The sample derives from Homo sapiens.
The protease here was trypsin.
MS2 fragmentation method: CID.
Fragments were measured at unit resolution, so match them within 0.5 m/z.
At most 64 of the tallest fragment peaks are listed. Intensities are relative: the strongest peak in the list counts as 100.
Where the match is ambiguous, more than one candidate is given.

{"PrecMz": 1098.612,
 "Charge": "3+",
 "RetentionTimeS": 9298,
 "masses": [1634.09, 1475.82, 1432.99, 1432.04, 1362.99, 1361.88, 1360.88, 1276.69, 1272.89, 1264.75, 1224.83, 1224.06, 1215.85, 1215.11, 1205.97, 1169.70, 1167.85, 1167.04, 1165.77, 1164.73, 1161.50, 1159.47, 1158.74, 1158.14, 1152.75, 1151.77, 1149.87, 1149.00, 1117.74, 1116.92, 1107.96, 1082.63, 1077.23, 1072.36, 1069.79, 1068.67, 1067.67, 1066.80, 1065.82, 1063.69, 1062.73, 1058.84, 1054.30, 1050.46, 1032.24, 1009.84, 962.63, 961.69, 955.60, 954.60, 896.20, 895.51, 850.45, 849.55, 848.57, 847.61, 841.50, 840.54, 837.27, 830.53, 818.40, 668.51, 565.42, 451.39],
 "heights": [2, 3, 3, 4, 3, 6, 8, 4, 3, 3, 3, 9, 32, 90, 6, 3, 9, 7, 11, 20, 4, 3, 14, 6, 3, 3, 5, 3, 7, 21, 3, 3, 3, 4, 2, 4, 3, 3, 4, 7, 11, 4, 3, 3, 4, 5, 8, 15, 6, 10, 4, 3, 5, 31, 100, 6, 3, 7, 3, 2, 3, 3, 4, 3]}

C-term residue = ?
K, lysine.

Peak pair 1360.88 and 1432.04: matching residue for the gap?
The gap equals 71.16 and corresponds to alanine (A), which has a residue mass of 71.04.

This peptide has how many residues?
Residues: 27.

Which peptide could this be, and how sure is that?
1. [TMTpro]-SLYTANPLPVATTGVDLDVTLPGEGGK[TMTpro] (confidence 99%)

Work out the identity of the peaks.
451.39 [y1], 565.42 [y3], 668.51 [b3], 830.53 [y6-H2O], 840.54 [b5], 841.50 [b5 iso1], 848.57 [y6], 849.55 [y6 iso1], 954.60 [b6], 955.60 [b6 iso1], 961.69 [y7], 962.63 [y7 iso1], 1009.84 [b17^2], 1062.73 [y8], 1063.69 [y8 iso1], 1065.82 [y19^2], 1116.92 [b19^2], 1164.73 [b8], 1165.77 [b8 iso1], 1215.11 [b21-H2O^2], 1224.06 [b21^2], 1276.69 [y10], 1360.88 [b10], 1361.88 [b10 iso1], 1432.04 [b11], 1432.99 [b11 iso1], 1634.09 [b13]